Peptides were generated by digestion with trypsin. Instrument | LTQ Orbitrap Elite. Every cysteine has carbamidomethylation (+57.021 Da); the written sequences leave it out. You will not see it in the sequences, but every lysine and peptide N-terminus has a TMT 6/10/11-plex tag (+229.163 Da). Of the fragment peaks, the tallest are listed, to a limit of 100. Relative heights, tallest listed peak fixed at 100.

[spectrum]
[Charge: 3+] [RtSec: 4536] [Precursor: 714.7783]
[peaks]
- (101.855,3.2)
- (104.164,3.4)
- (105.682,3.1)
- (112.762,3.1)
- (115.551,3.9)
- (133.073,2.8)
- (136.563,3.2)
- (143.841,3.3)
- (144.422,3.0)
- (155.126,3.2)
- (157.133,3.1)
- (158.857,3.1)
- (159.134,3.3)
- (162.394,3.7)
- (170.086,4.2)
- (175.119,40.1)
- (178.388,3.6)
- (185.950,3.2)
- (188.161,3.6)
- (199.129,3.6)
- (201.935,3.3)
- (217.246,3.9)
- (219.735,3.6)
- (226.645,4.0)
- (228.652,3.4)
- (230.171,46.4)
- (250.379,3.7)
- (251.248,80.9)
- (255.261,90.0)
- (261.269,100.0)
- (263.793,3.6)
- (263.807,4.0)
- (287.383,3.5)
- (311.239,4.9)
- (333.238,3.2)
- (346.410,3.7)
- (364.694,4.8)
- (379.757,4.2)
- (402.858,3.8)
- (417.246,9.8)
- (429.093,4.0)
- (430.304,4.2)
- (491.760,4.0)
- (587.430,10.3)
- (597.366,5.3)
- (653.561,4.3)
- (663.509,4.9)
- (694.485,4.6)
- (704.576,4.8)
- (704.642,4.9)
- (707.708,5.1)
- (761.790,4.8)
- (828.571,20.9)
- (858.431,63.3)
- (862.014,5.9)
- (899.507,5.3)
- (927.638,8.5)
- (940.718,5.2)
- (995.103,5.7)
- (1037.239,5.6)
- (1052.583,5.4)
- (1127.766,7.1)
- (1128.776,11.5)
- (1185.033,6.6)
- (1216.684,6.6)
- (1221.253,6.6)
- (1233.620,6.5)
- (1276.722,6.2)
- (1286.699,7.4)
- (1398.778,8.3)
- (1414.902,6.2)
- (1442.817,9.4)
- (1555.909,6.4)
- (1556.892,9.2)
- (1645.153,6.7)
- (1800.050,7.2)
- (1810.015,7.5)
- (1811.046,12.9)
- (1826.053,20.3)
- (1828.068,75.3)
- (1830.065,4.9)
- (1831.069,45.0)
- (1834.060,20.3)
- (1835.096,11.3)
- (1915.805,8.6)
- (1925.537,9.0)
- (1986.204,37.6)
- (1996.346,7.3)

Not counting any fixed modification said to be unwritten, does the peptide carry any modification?
None.

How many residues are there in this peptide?
12 amino acid residues.

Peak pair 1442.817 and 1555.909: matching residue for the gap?
The match is leucine or isoleucine (L/I): gap 113.092, residue mass 113.084.

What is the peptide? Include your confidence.
KLQVKPQSELER (very strong, 99%)

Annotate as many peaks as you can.
175.119 is y1+, 230.171 is intact tag, 417.246 is y3+, 587.430 is b1+, 828.571 is b3+, 858.431 is y7+, 927.638 is b4+, 1442.817 is y10+, 1555.909 is y11+